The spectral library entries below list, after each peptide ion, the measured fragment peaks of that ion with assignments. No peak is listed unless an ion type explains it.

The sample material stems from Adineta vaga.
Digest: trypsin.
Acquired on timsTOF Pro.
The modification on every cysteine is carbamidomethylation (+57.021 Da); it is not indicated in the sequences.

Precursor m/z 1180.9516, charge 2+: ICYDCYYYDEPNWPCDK
274.1238	27	b2
437.1888	53	b3
439.1255	48	int CYD
519.2239	999	y4
552.2050	44	b4
599.1630	44	int CYDC
602.1884	50	int YDCY
650.2285	53	int CYYY
705.3032	154	y5
712.2403	114	b5
875.3037	238	b6
916.4012	523	y7
1027.4132	24	y8-H2O
1028.4308	22	y8-NH3
1038.3708	180	b7
1044.3882	34	y15²⁺
1045.4445	81	y8
1160.4537	56	y9
1172.4358	47	prec-NH3²⁺
1201.4404	41	b8
1323.5349	79	y10
1445.5223	35	b10
1486.5942	70	y11
Estimated confidence: confident

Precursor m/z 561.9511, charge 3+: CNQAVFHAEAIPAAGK
240.1352	57	int PAA
243.1103	45	int NQ
272.1237	44	int AEA
275.0815	86	b2
275.1683	62	y3
285.1348	83	int FH
297.1572	39	int PAAG
346.2094	156	y4
356.1731	68	int FHA
384.2029	66	int VFH
386.1132	125	b3-NH3
403.1415	108	b3
409.1852	203	int HAEA
443.2632	999	y5
446.1833	46	a4
455.2444	163	int AVFH
457.1534	66	b4-NH3
474.1780	107	b4
482.7633	173	y10²⁺
485.2124	100	int FHAE
520.7187	79	b9-NH3²⁺
529.2324	36	b9²⁺
529.7329	43	b9²⁺ M+1
555.2373	34	b5-H2O
556.2383	223	b10-NH3²⁺
556.2994	194	y11²⁺
556.3457	89	y6
573.2429	47	b5
605.8299	40	y12²⁺
627.3879	155	y7
632.3436	43	y13-H2O²⁺
641.3487	78	y13²⁺
696.8696	99	y14-NH3²⁺
702.3040	49	b6-H2O
703.2867	46	b6-NH3
720.3160	36	b6
756.4261	226	y8
827.4595	370	y9
964.5208	115	y10
1128.4819	35	b10
Estimated confidence: confident

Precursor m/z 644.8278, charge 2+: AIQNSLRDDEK
258.1438	566	y2-H2O
276.1560	231	y2
313.1901	362	b3
488.1948	101	y4-H2O
514.2712	91	b5
543.7573	159	y9-H2O²⁺
544.2606	808	y9-NH3²⁺
552.7724	313	y9²⁺
609.3101	530	y10²⁺
636.3162	723	prec-NH3²⁺
662.3142	346	y5
757.3912	104	y6-H2O
775.3941	338	y6
862.4268	715	y7
898.4763	169	b8
958.4591	179	y8-H2O
959.4469	141	y8-NH3
976.4733	640	y8
1013.4959	999	b9
1086.5186	146	y9-H2O
1087.5059	254	y9-NH3
1104.5265	811	y9
1142.5355	173	b10
Estimated confidence: confident

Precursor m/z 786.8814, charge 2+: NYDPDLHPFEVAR
250.1177	76	a2
278.1136	84	b2
345.2250	23	y3
374.1703	21	int PFE
376.1158	55	b3-NH3
393.1422	61	b3
441.2007	61	int DPDL
463.2321	122	int PDLH
474.2701	21	y4
484.7646	30	y8²⁺
511.2297	24	int HPFE
588.1900	43	b5-NH3
590.8126	704	y10²⁺
621.3365	22	y5
648.3218	160	y11²⁺
648.8260	228	y11²⁺ M+1
718.3085	131	b6
718.3897	999	y6
729.8513	46	y12²⁺
778.3675	159	prec-NH3²⁺
827.3694	73	a7
838.3281	25	b7-NH3
855.3630	280	b7
855.4520	230	y7
968.5376	134	y8
1083.5587	22	y9
1180.6127	200	y10
1228.5208	24	b10
1295.6372	52	y11
Estimated confidence: confident